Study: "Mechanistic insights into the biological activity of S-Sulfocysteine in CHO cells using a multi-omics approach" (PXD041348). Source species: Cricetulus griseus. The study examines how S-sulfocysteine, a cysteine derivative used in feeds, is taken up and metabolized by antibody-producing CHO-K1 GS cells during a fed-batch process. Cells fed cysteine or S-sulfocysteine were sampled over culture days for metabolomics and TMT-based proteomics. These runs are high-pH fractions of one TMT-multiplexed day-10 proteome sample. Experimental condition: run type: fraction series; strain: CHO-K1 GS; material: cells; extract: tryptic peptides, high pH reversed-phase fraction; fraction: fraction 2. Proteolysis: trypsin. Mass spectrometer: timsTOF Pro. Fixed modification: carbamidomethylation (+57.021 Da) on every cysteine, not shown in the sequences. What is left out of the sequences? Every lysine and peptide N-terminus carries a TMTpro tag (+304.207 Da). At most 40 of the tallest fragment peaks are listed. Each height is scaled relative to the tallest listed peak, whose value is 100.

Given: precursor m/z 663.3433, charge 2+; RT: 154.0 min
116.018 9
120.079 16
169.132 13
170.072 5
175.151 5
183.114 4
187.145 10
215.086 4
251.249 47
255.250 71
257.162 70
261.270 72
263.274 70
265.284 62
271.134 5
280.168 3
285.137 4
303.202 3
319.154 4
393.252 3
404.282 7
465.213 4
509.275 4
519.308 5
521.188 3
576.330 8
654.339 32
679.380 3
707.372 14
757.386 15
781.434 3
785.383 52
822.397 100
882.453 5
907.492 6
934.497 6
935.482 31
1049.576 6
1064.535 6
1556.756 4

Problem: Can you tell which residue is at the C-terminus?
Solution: Valine (V).

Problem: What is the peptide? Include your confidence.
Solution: VDGMDILCV
Match confidence: 98%

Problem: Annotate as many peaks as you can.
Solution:
- b5, 822.40
- parent-H2O++, 654.34
- b6, 935.48
- b4, 707.37
- b3, 576.33
- b1, 404.28
- a6, 907.49
- b2, 519.31
- a4, 679.38